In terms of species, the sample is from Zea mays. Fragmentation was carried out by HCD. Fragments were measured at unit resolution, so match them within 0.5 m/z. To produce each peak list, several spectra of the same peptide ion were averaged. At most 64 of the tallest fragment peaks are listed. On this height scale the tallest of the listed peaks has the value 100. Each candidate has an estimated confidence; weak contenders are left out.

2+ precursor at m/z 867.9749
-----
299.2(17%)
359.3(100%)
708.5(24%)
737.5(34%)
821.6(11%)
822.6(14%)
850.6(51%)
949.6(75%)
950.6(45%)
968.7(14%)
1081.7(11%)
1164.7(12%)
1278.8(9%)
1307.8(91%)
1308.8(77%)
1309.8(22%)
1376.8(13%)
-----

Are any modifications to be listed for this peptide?
No, none.

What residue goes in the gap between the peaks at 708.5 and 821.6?
It works out to 113.1, which fits leucine or isoleucine (L/I) (residue mass 113.1).

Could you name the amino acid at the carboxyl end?
The residue is lysine (K).

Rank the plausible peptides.
LDAQPELFIHLVPDK, 0.99

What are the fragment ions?
359.3 -> y3, 708.5 -> y6, 821.6 -> y7, 968.7 -> y8, 1081.7 -> y9, 1307.8 -> y11, 1164.7 -> b10, 1376.8 -> b12, 737.5 -> b13++, 1308.8 -> y11 iso1